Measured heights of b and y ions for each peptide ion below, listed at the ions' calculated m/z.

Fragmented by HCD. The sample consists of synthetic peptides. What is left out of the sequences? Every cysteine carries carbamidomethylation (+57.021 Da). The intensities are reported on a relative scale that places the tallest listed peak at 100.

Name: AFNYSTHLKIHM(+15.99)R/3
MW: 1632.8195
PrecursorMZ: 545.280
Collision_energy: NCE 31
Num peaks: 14
175.1190 12 y1
219.1128 22 b2
322.1544 2 y2
333.1557 7 b3
459.2133 7 y3
475.7713 10 y7++
526.2951 9 y8++
569.8111 28 y9++
572.2973 8 y4
651.3428 42 y10++
708.3643 100 y11++
781.8984 10 y12++
813.4764 5 y6
950.5353 2 y7

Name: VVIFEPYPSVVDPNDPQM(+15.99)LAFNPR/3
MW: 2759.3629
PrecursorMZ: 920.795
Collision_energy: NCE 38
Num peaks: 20
175.1190 24 y1
199.1441 100 b2
272.1717 80 y2
312.2282 43 b3
386.2146 41 y3
459.2966 8 b4
533.2831 52 y4
545.2791 22 y9++
588.3392 12 b5
604.3202 65 y5
685.3920 5 b6
708.3405 8 y12++
717.4042 44 y6
848.4553 4 b7
864.4396 20 y7
992.4982 7 y8
1089.5510 44 y9
1204.5779 5 y10
1318.6208 5 y11
1415.6736 17 y12

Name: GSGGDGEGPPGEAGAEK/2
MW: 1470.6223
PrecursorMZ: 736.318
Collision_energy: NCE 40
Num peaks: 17
145.0608 12 b2
147.1128 17 y1
202.0822 9 b3
259.1037 10 b4
276.1554 13 y2
347.1925 8 y3
374.1306 12 b5
404.2140 42 y4
428.2140 19 y9++
475.2511 51 y5
604.2937 11 y6
661.3151 26 y7
758.3679 81 y8
855.4207 100 y9
912.4421 92 y10
1041.4847 6 y11
1098.5062 20 y12

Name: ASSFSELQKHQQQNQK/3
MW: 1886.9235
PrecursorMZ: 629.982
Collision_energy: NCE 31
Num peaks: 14
147.1128 25 y1
159.0764 25 b2
517.2729 6 y4
583.8049 14 y9++
622.3069 9 b11++
640.3469 20 y10++
645.3315 9 y5
704.8682 26 y11++
748.3842 100 y12++
773.3900 18 y6
821.9185 35 y13++
865.4344 70 y14++
908.9504 17 y15++
910.4490 14 y7

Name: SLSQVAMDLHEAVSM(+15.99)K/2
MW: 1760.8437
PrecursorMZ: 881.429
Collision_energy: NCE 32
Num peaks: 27
147.1128 13 y1
201.1234 100 b2
288.1554 16 b3
294.1482 21 y2
381.1802 55 y3
416.2140 30 b4
480.2487 24 y4
515.2824 26 b5
551.2858 32 y5
586.3195 9 b6
624.2916 9 y11++
673.8258 18 y12++
680.3284 15 y6
717.3600 4 b7
737.8550 6 y13++
781.3711 28 y14++
817.3873 31 y7
832.3869 5 b8
930.4713 22 y8
1045.4983 29 y9
1082.5299 13 b10
1176.5387 41 y10
1211.5725 13 b11
1247.5759 82 y11
1346.6443 23 y12
1381.6780 16 b13
1561.7349 7 y14

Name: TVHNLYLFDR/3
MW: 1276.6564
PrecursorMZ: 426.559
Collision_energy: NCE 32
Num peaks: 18
175.1190 53 y1
201.1234 2 b2
219.1108 3 y3++
226.6162 1 b4++
275.6528 2 y4++
283.1583 2 b5++
290.1459 21 y2
338.1823 20 b3
364.6899 1 b6++
437.2143 100 y3
452.2252 39 b4
539.2775 1 y8++
550.2984 90 y4
565.3093 40 b5
713.3617 12 y5
728.3726 8 b6
826.4457 2 y6
940.4887 4 y7

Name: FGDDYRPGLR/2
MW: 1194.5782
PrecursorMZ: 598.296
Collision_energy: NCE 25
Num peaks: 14
175.1190 9 y1
205.0972 2 b2
299.6928 1 y5++
320.1241 2 b3
381.2245 100 y6++
435.1510 2 b4
438.7379 27 y7++
442.2773 15 y4
496.2514 3 y8++
511.2405 1 b9++
524.7621 2 y9++
754.3155 8 b6
761.4417 1 y6
1021.4738 6 b9

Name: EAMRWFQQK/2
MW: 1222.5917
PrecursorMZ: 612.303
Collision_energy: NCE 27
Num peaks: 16
147.1128 35 y1
201.0870 9 b2
275.1714 26 y2
403.2299 10 y3
475.2211 12 b7++
488.2286 8 b4
539.2504 7 b8++
547.7819 26 y8++
550.2984 10 y4
674.3079 12 b5
736.3777 10 y5
821.3763 43 b6
892.4788 9 y6
949.4349 100 b7
1023.5193 8 y7
1077.4934 55 b8

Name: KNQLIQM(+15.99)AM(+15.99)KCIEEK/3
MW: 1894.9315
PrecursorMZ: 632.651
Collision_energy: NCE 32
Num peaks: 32
147.1128 68 y1
243.1452 27 b2
276.1554 100 y2
363.2189 14 b6++
371.2037 17 b3
403.7075 8 y6++
405.1980 30 y3
436.7366 23 b7++
484.2878 35 b4
512.7437 11 y8++
518.2820 22 y4
586.2614 18 y9++
597.3719 52 b5
650.2907 18 y10++
678.3127 40 y5
689.8356 31 b11++
706.8328 38 y11++
725.4304 28 b6
746.3777 17 b12++
763.3748 46 y12++
806.4077 36 y6
810.8989 22 b13++
827.4041 41 y13++
875.4202 8 b14++
884.4255 74 y14++
943.5030 12 b8
953.4431 20 y7
1024.4802 19 y8
1090.5383 9 b9
1171.5156 18 y9
1299.5741 9 y10
1412.6582 6 y11

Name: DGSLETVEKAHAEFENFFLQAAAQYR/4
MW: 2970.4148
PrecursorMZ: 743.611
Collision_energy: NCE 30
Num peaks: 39
173.0557 2 b2
175.1190 8 y1
260.0877 13 b3
304.6612 2 y5++
338.1823 10 y2
340.1797 2 y6++
373.1718 6 b4
404.2090 5 y7++
460.7511 3 y8++
466.2408 17 y3
502.2144 10 b5
537.2780 51 y4
548.5898 1 b15+++
586.6041 2 b16+++
603.2620 7 b6
608.3151 90 y5
619.8042 1 b12++
635.6269 3 b17+++
679.3522 100 y6
684.3255 16 b13++
702.3304 7 b7
757.8597 4 b14++
788.7096 5 b21+++
790.3940 18 y20+++
807.4108 78 y7
822.3810 16 b15++
831.3730 6 b8
879.4025 65 b16++
920.4948 31 y8
952.9367 62 b17++
1026.4709 21 b18++
1030.5051 3 b10
1067.5632 4 y9
1083.0129 6 b19++
1147.0422 2 b20++
1167.5641 2 b11
1238.6012 1 b12
1367.6438 2 b13
1514.7122 2 b14